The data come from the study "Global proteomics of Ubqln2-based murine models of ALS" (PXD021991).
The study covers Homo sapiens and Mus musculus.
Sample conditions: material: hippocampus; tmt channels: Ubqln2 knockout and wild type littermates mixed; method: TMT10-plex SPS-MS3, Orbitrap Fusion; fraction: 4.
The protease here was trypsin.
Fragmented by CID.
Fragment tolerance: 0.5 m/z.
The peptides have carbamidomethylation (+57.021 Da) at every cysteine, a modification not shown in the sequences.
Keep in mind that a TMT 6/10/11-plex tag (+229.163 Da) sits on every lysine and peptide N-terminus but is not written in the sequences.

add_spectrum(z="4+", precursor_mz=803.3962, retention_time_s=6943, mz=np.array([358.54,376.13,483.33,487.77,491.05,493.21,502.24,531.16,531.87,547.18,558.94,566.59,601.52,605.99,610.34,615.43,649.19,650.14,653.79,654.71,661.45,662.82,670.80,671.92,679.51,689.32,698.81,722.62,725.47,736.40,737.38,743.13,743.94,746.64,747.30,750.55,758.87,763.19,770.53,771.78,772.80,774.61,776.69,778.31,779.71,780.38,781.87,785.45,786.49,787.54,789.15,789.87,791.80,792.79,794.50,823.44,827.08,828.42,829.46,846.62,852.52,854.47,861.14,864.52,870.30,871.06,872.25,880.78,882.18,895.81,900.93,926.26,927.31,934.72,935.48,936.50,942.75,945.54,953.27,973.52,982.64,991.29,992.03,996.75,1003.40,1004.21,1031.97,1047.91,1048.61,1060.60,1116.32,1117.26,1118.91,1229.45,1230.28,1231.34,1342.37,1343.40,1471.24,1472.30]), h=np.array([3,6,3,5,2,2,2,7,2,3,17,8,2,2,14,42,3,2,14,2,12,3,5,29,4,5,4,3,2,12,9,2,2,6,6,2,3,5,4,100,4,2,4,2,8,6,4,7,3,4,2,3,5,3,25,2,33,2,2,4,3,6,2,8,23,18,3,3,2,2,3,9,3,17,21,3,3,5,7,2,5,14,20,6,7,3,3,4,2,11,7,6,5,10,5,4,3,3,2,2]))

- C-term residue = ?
  Arginine (R)

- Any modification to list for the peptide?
  No, nothing to report.

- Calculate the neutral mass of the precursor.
  3209.556 Da = 4 × (m/z − 1.00728).

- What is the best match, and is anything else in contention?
  1. EAELDSELIIESCDASSASEESPKR: near certain, 99%

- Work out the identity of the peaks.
  615.43: b9²⁺
827.08: y13²⁺
671.92: b4 or b10²⁺
870.30: y14²⁺
934.72: y15²⁺
558.94: b3
991.29: y16²⁺
610.34: y9²⁺
653.79: y10²⁺
736.40: b11²⁺ or y18³⁺
661.45: y16³⁺
1229.45: b9
926.26: y15-NH3²⁺ or y15-H2O²⁺
566.59: y8²⁺
1116.32: b8
746.64: y12²⁺
1230.28: b9+i
1047.91: y17²⁺
1342.37: b10

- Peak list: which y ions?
  y8, y9, y10, y12, y13, y14, y15, y16 and y17.

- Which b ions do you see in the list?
  b3, b8, b9 and b10.